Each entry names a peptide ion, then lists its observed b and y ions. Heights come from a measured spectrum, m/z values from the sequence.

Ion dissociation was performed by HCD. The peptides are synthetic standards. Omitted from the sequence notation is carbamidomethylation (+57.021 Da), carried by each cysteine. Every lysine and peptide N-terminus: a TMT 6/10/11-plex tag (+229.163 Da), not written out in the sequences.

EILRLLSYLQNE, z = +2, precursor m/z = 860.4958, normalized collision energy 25
262.103:34 y2 | 359.213:22 b1 | 390.162:26 y3 | 472.297:6 b2 |
484.329:6 b6^2 | 503.246:19 y4 | 585.381:5 b3 | 609.376:9 b8^2 |
665.918:13 b9^2 | 666.309:9 y5 | 729.948:100 b10^2 | 741.482:9 b4 |
753.341:16 y6 | 786.969:94 b11^2 | 854.566:8 b5 | 967.650:26 b6 |
1054.682:11 b7 | 1217.745:14 b8 | 1330.830:11 b9 | 1458.888:6 b10

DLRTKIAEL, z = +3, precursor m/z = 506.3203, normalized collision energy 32
132.102:3 y1 | 307.695:3 b3^2 | 345.197:64 b1 | 458.281:1 b2 |
530.340:13 y7^2 | 586.882:100 y8^2

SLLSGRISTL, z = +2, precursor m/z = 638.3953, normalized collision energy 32
132.102:9 y1 | 233.150:43 y2 | 317.202:66 b1 | 320.182:13 y3 |
422.266:100 b6^2 | 430.286:56 b2 | 433.266:4 y4 | 478.808:17 b7^2 |
522.324:32 b8^2 | 543.370:73 b3 | 572.848:73 b9^2 | 589.367:3 y5 |
630.402:39 b4 | 646.388:17 y6 | 687.424:10 b5 | 733.420:42 y7 |
846.504:30 y8 | 959.588:27 y9

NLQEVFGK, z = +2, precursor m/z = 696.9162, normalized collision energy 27
344.213:93 b1 | 376.276:24 y1 | 433.297:69 y2 | 457.297:69 b2 |
580.366:100 y3 | 585.356:57 b3 | 679.434:64 y4 | 714.398:87 b4 |
808.477:47 y5 | 813.467:63 b5 | 936.535:46 y6 | 960.535:26 b6 |
1017.557:9 b7 | 1049.619:23 y7

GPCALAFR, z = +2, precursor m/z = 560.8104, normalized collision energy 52
175.119:100 y1 | 287.192:35 b1 | 322.187:10 y2 | 369.192:2 y6^2 |
384.244:4 b2 | 393.224:8 y3 | 506.309:6 y4 | 544.275:65 b3 |
577.346:7 y5 | 615.312:62 b4 | 728.396:12 b5 | 737.376:4 y6 |
799.433:2 b6 | 834.429:2 y7

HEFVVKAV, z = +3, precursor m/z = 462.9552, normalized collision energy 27
118.086:6 y1 | 184.118:2 b1^2 | 189.123:15 y2 | 248.639:17 b2^2 |
322.174:100 b3^2 | 323.228:2 y4^2 | 367.229:17 b1 | 371.708:71 b4^2 |
372.763:2 y5^2 | 421.242:15 b5^2 | 496.272:43 b2 | 546.381:92 y3 |
599.871:38 b6^2 | 635.390:8 b7^2 | 643.340:66 b3 | 645.450:68 y4 |
742.409:46 b4 | 744.518:15 y5

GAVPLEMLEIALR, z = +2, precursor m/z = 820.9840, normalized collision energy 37
175.119:37 y1 | 287.192:13 b1 | 288.203:5 y2 | 358.229:78 b2 |
359.240:12 y3 | 457.297:87 b3 | 472.324:21 y4 | 554.350:2 b4 |
592.839:1 y10^2 | 601.367:5 y5 | 667.434:8 b5 | 796.477:35 b6 |
845.491:17 y7 | 927.517:24 b7 | 974.534:7 y8 | 1040.601:8 b8 |
1087.618:7 y9 | 1169.644:20 b9 | 1184.671:100 y10 | 1282.728:6 b10 |
1283.739:14 y11 | 1353.765:6 b11 | 1354.776:10 y12 | 1466.849:5 b12

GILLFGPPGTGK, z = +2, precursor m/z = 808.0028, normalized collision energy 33
287.192:19 b1 | 376.276:12 y1 | 393.240:16 y6^2 | 400.276:63 b2 |
421.750:2 y7^2 | 433.297:21 y2 | 513.360:92 b3 | 534.345:8 y3 |
591.366:8 y4 | 626.444:100 b4 | 688.419:27 y5 | 773.512:64 b5 |
785.472:88 y6 | 830.534:58 b6 | 842.493:86 y7 | 927.586:2 b7 |
989.562:45 y8 | 1081.661:2 b9 | 1102.646:17 y9 | 1182.708:3 b10 |
1215.730:11 y10

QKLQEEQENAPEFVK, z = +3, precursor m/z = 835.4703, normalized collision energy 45
120.081:9 imm F | 358.229:45 b1 | 376.276:100 y1 | 414.789:20 b3^2 |
475.344:47 y2 | 478.818:44 b4^2 | 543.340:40 b5^2 | 607.861:39 b6^2 |
622.413:39 y3 | 671.890:22 b7^2 | 715.487:25 b2 | 736.411:8 b8^2 |
751.455:16 y4 | 793.433:7 b9^2 | 828.571:13 b3 | 848.508:26 y5 |
919.545:3 y6 | 956.629:12 b4 | 1033.588:2 y7 | 1085.672:8 b5 |
1214.714:7 b6 | 1342.773:1 b7

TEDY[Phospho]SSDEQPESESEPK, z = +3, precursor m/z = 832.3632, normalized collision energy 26
376.276:3 y1 | 473.328:100 y2 | 566.290:68 y8^2 | 575.287:4 b3 |
602.371:9 y3 | 630.319:3 y9^2 | 689.403:29 y4 | 818.446:7 y5 |
992.381:6 b6 | 1107.408:18 b7 | 1131.573:25 y8 | 1236.451:15 b8 |
1364.509:68 b9 | 1590.605:3 b11

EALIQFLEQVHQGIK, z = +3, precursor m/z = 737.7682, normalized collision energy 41
337.724:1 y4^2 | 359.213:20 b1 | 376.276:59 y1 | 406.253:16 y5^2 |
430.250:37 b2 | 455.787:1 y6^2 | 489.360:15 y2 | 543.334:100 b3 |
546.381:94 y3 | 656.418:85 b4 | 674.440:55 y4 | 769.432:1 b11^2 |
778.443:1 y11^2 | 784.477:99 b5 | 811.499:33 y5 | 833.462:1 b12^2 |
910.567:6 y6 | 931.545:45 b6 | 1038.626:2 y7 | 1044.629:14 b7 |
1167.668:3 y8 | 1173.672:16 b8 | 1280.752:1 y9 | 1301.730:7 b9 |
1400.799:2 b10 | 1427.821:1 y10